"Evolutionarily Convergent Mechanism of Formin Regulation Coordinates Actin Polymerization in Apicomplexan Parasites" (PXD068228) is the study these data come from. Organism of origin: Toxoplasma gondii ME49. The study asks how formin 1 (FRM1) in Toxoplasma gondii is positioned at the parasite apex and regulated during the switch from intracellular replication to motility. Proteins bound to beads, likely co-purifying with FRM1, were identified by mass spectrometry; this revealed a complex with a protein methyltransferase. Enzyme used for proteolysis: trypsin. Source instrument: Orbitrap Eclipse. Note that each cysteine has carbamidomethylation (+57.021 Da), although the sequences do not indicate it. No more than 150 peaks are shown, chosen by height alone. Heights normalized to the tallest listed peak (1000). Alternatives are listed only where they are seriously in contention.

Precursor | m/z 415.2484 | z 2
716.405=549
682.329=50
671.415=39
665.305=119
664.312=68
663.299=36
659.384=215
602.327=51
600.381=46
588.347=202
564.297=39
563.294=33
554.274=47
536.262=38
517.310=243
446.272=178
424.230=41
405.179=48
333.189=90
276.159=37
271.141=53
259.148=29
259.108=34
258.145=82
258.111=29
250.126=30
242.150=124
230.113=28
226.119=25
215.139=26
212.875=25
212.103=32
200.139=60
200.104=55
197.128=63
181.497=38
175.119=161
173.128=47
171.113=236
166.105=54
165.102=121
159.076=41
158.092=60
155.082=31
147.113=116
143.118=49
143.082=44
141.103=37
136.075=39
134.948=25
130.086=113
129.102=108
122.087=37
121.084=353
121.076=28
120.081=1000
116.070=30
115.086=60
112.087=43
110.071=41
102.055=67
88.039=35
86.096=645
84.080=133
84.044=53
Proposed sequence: LGAAAIGTR - very high
Modified residues: none
Molecular formula: C35H64N12O11
Calculated mass: 828.4818 Da
Explained intensity: 45%
Cleavages seen: 7 of 8
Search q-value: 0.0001
Protein: Uncharacterized protein (TGME49_261490, S8GLY4)
Protein positions: 2272-2280
Fragment annotation:
86.096 → L/I immonium
112.087 → R-NH3 immonium
115.086 → int. AA-CO
143.082 → int. AA
143.118 → a2
158.092 → y1-NH3
159.076 → int. GT
171.113 → b2
175.119 → y1
200.104 → int. GAA
242.150 → b3
271.141 → int. GAAA
333.189 → y3
446.272 → y4
517.310 → y5
588.347 → y6
659.384 → y7
716.405 → y8